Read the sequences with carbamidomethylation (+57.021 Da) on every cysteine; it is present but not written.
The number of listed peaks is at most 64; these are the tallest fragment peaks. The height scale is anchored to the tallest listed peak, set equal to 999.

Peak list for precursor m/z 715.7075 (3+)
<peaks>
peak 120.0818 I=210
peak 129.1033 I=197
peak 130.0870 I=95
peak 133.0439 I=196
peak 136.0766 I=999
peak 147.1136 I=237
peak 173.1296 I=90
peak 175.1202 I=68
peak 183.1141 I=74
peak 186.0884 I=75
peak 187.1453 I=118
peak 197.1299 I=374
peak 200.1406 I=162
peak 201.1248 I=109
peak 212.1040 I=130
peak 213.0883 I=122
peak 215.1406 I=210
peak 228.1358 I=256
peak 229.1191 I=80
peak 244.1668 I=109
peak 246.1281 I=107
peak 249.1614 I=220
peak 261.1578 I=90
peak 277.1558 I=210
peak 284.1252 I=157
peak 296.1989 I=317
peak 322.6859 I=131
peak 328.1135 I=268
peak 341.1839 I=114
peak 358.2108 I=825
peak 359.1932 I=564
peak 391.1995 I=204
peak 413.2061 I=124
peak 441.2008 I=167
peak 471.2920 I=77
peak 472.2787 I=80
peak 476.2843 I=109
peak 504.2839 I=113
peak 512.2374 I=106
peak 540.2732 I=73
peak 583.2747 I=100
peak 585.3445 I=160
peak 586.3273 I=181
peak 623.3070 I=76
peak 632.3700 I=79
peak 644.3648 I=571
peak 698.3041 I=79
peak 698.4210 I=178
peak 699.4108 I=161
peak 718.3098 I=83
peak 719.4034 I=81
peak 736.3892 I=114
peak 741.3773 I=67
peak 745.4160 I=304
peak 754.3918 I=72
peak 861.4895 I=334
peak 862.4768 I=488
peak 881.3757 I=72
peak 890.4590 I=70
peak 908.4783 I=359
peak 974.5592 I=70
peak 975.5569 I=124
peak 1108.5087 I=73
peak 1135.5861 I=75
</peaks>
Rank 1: LTVPDDIAANCIYLN(deam)IPNK [90%]; else LTVPDDIAANCIYLNIPN(deam)K [10%]
Theoretical neutral mass: 2144.0824 Da
Precursor mass error: +8.5 ppm
Matched intensity: 49%
Source protein: N(G),N(G)-dimethylarginine dimethylaminohydrolase 1 (DDAH1, O94760)
Position in protein: 212-230
Observed mass: 2144.101 Da
Order taken from the database: L1-T2, V3-I7, A8-N10
Peak labels under the best match:
<peaks>
peak 120.0818 I=210 = ?
peak 129.1033 I=197 = y1-H2O
peak 130.0870 I=95 = y1-NH3
peak 133.0439 I=196 = imm(C(cam))
peak 136.0766 I=999 = imm(Y)
peak 147.1136 I=237 = y1
peak 173.1296 I=90 = ?
peak 175.1202 I=68 = ?
peak 183.1141 I=74 = ?
peak 186.0884 I=75 = ?
peak 187.1453 I=118 = a2
peak 197.1299 I=374 = b2-H2O
peak 200.1406 I=162 = ?
peak 201.1248 I=109 = ?
peak 212.1040 I=130 = ?
peak 213.0883 I=122 = ?
peak 215.1406 I=210 = b2
peak 228.1358 I=256 = ?
peak 229.1191 I=80 = ?
peak 244.1668 I=109 = ?
peak 246.1281 I=107 = ?
peak 249.1614 I=220 = ?
peak 261.1578 I=90 = y2
peak 277.1558 I=210 = ?
peak 284.1252 I=157 = ?
peak 296.1989 I=317 = b3-H2O
peak 322.6859 I=131 = ?
peak 328.1135 I=268 = int. PDD
peak 341.1839 I=114 = y3-NH3
peak 358.2108 I=825 = y3
peak 359.1932 I=564 = ?
peak 391.1995 I=204 = ?
peak 413.2061 I=124 = int. TVPD
peak 441.2008 I=167 = int. PDDI
peak 471.2920 I=77 = y4
peak 472.2787 I=80 = ?
peak 476.2843 I=109 = ?
peak 504.2839 I=113 = ?
peak 512.2374 I=106 = int. PDDIA
peak 540.2732 I=73 = ?
peak 583.2747 I=100 = int. PDDIAA
peak 585.3445 I=160 = ?
peak 586.3273 I=181 = y5
peak 623.3070 I=76 = b6-H2O
peak 632.3700 I=79 = ?
peak 644.3648 I=571 = ?
peak 698.3041 I=79 = ?
peak 698.4210 I=178 = ?
peak 699.4108 I=161 = y6
peak 718.3098 I=83 = ?
peak 719.4034 I=81 = ?
peak 736.3892 I=114 = b7-H2O
peak 741.3773 I=67 = ?
peak 745.4160 I=304 = ?
peak 754.3918 I=72 = b7
peak 861.4895 I=334 = ?
peak 862.4768 I=488 = y7
peak 881.3757 I=72 = ?
peak 890.4590 I=70 = ?
peak 908.4783 I=359 = ?
peak 974.5592 I=70 = ?
peak 975.5569 I=124 = y8
peak 1108.5087 I=73 = ?
peak 1135.5861 I=75 = y9
</peaks>

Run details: The sample analysed here came from Homo sapiens. Recorded for this sample: method: Q Exactive, LC-MS/MS. Protease: trypsin. The peptide ions were fragmented by HCD.